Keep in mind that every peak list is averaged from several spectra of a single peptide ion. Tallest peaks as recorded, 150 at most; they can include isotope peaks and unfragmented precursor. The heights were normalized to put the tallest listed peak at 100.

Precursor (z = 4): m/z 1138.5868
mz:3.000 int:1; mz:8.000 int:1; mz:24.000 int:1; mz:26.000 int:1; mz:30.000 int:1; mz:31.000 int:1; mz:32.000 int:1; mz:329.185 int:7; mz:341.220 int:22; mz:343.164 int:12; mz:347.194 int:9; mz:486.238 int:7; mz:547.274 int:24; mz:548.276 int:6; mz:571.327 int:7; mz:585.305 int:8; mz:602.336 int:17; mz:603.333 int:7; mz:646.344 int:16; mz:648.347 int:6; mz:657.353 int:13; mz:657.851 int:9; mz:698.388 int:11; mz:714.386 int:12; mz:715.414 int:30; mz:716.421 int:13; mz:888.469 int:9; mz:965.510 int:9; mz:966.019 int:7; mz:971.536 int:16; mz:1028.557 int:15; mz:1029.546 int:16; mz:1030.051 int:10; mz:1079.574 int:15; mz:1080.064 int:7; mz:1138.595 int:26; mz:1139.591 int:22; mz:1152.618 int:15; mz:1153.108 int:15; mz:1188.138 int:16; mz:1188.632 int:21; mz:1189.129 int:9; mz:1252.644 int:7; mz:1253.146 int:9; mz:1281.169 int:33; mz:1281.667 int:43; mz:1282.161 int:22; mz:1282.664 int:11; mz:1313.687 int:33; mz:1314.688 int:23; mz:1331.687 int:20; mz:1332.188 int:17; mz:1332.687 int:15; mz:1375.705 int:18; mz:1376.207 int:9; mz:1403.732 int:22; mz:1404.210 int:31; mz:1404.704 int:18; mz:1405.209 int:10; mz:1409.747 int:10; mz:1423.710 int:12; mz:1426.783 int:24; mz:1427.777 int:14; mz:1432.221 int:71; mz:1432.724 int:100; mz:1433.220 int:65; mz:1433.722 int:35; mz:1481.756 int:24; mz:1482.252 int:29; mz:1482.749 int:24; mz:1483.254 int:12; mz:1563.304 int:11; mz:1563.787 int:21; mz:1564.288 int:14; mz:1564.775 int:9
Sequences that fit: {"LVQFNIQQGIDGLYVGGSTGEAFVQSLSEREQVLEIVAEEAK": "99%"}
Modifications: none | Monoisotopic mass: 4550.3181 Da | Explained intensity: 86% | Bond coverage: 21 of 41
What each peak is: y(3)-18 at 329.19, b(3) at 341.22, internal GIDG at 343.16, y(3) at 347.19, y(5) at 547.27, y(5) iso1 at 548.28, b(5)-17 at 585.31, b(5) at 602.34, b(5) iso1 at 603.33, y(6) at 646.34, b(6)-17 at 698.39, b(6) at 715.41, b(6) iso1 at 716.42, y(8) at 888.47, y(17)(2+) at 965.51, y(17)(2+) iso1 at 966.02, b(8) at 971.54, b(9) at 1028.56, y(18)(2+) at 1029.55, y(18)(2+) iso1 at 1030.05, precursor(4+) at 1138.60, y(20)(2+) at 1152.62, y(20)(2+) iso1 at 1153.11, y(21)(2+) at 1188.14, y(21)(2+) iso1 at 1188.63, y(21)(2+) iso2 at 1189.13, y(22)(2+) at 1252.64, y(22)(2+) iso1 at 1253.15, y(23)(2+) at 1281.17, y(23)(2+) iso1 at 1281.67, y(23)(2+) iso2 at 1282.16, y(23)(2+) iso3 at 1282.66, b(12) at 1313.69, b(12) iso1 at 1314.69, y(24)(2+) at 1331.69, y(24)(2+) iso1 at 1332.19, y(24)(2+) iso2 at 1332.69, y(26)(2+) at 1403.73, b(13)-17 at 1409.75, y(27)-17(2+) at 1423.71, b(13) at 1426.78, b(13) iso1 at 1427.78, y(27)(2+) at 1432.22, y(27)(2+) iso1 at 1432.72, y(27)(2+) iso2 at 1433.22, y(27)(2+) iso3 at 1433.72, y(28)(2+) at 1481.76, y(28)(2+) iso1 at 1482.25, y(28)(2+) iso2 at 1482.75, y(28)(2+) iso3 at 1483.25, y(29)(2+) at 1563.30, y(29)(2+) iso1 at 1563.79, y(29)(2+) iso2 at 1564.29, y(29)(2+) iso3 at 1564.78

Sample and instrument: Sample source (organism): Escherichia coli. The spectra were recorded with HCD fragmentation.